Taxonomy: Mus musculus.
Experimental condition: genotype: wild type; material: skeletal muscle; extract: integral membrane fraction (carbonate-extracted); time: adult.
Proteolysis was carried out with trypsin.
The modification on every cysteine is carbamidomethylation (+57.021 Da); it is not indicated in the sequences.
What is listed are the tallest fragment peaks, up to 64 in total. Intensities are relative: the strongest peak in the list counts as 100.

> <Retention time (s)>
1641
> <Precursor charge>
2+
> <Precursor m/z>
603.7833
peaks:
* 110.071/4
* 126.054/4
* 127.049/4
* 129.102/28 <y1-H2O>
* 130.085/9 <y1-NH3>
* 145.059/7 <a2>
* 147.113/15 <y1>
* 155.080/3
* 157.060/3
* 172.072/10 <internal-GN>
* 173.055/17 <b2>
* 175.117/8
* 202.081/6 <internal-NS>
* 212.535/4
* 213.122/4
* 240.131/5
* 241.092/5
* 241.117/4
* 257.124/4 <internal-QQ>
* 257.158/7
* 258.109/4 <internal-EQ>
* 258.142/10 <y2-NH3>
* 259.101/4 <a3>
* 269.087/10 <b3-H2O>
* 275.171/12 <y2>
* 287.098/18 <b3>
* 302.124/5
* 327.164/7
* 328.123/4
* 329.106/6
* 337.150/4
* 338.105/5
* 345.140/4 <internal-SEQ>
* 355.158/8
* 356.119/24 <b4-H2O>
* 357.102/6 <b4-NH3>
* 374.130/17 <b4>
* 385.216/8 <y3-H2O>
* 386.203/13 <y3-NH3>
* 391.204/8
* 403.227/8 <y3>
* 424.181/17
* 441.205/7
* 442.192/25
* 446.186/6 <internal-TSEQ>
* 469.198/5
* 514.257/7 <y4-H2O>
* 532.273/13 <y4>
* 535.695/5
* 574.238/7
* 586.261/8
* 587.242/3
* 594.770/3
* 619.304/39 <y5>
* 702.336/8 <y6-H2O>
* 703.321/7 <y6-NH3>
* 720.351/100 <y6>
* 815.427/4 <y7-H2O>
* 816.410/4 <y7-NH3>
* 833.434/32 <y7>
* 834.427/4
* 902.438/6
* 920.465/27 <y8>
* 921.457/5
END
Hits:
- DGNSLTSEQQK, 0.99
Mods: none; Formula: C47H79N15O22; Calculated monoisotopic mass: 1205.5524 Da; Error: -0.3 ppm; Explained intensity: 71%; Protein match: Lysophospholipid acyltransferase 5 (Lpcat3, Q91V01); Position in protein: 165-175; Organism: Mus musculus; Stretches of unproven order: D1-G2